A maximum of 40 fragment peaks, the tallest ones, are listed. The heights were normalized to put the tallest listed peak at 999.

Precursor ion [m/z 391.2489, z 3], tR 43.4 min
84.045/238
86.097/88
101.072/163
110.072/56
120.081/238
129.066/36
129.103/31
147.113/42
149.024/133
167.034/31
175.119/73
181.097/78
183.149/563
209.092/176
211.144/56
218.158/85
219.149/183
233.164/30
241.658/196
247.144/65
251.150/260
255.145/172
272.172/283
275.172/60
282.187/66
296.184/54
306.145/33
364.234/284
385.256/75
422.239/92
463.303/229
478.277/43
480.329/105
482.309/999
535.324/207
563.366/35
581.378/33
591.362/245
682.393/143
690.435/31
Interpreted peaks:
175.119: y1 +R
272.172: y2 +P
385.256: y3 +L
482.309: y4 +P
241.658: y4++
581.378: y5 +V
251.150: b2 +LH
364.234: b3 +L
463.303: b4 +V
591.362: b5 +Q
296.184: b5++
690.435: b6 +V
255.145: y2-NH3
563.366: a5
183.149: int. PL-CO
211.144: int. PL
478.277: int. HLVQ
84.045: imm Q-NH3
86.097: imm L/I
101.072: imm Q
110.072: imm H
Best hit: LHLVQVPLPR - secure, 99%
Formula: C55H94N16O12
Calculated monoisotopic mass: 1170.7237 Da
Matched intensity: 69%
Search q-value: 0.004
Source protein: Zinc-binding dehydrogenase (GPY51_04005, A0A6L9JMU7)
Position in protein: 26-35
Organism: Photorhabdus laumondii
Order not fixed by the main ion series: L1-H2

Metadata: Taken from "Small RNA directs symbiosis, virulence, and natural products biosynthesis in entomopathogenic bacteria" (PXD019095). Organism(s): Photorhabdus laumondii. The study examines how the Hfq-dependent small RNA ArcZ controls specialized metabolite production in entomopathogenic bacteria by base-pairing with the mRNA of the repressor HexA. Label-free proteomics of bacterial cell pellets was used alongside transcriptomics to describe the regulon. Proteins were subjected to digestion with trypsin. Note that the instrument was Q Exactive.